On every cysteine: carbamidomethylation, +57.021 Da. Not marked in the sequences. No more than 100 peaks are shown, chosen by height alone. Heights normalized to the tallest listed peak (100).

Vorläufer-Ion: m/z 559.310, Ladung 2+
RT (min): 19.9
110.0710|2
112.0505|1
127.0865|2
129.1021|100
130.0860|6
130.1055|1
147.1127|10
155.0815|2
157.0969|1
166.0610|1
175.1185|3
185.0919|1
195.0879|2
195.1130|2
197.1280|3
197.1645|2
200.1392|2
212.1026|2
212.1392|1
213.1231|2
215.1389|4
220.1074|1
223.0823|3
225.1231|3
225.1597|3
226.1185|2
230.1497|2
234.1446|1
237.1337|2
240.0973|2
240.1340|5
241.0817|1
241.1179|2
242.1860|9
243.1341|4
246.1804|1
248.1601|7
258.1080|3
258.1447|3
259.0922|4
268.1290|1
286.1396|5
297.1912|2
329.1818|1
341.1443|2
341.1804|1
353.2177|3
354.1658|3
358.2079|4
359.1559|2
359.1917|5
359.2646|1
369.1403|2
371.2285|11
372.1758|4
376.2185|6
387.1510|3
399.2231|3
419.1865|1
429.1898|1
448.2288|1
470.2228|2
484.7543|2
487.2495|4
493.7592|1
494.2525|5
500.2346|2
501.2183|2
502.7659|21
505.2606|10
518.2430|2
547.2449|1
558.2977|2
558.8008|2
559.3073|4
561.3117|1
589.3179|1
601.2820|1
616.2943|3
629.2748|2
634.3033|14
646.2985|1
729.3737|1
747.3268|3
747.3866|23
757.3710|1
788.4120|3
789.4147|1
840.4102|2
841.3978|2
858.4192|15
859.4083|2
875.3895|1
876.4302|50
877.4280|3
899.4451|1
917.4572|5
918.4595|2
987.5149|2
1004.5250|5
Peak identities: 147.11 y1, 248.16 y2, 376.22 y3, 505.26 y4, 634.30 y5, 747.39 y6, 876.43 y7, 1004.53 y8, 502.77 y8^2, 242.19 b2, 371.23 b3, 129.10 y1-18, 130.09 y1-17, 230.15 y2-18, 358.21 y3-18, 359.19 y3-17, 487.25 y4-18, 616.29 y5-18, 729.37 y6-18, 858.42 y7-18, 859.41 y7-17, 493.76 y8-18^2, 494.25 y8-17^2, 225.16 b2-17, 353.22 b3-18, 234.14 b4-17^2, 559.31 precursor^2, 215.14 int(Q[+0.9840]I-28), 240.10 int(EQ-18), 241.08 int(EE-18), 243.13 int(Q[+0.9840]I), 258.11 int(EQ), 258.14 int(KQ[+0.9840]), 259.09 int(EE), 341.14 int(EQT-18), 354.17 int(Q[+0.9840]IE-18), 359.16 int(EQT), 369.14 int(EEQ-18), 372.18 int(Q[+0.9840]IE), 387.15 int(EEQ), 500.23 int(IEEQ), 501.22 int(Q[+0.9840]IEE), 130.11 y1-18 isotope, 877.43 y7 isotope
Peptide: LKQ[+0.9840]IEEQTK (confidence 99%)
PTMs: deamidation on Q3
Molecular formula: C48H84N12O18
Calculated monoisotopic mass: 1116.6027 Da
Share of listed intensity explained: 77%
Bond coverage: 8 of 8
Organism: Homo sapiens
Observed mass: 1116.605 Da
Order not shown by the fragments: none

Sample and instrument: The sample was sourced from Homo sapiens. Sample details: clinical group: histologically normal; time: adult; material: platelets; extract: SDS-PAGE gel protein fractionation; method: gel fractionation, LTQ Orbitrap Elite; fraction: 08. The peptides come from proteins digested with trypsin. Frag. method: HCD.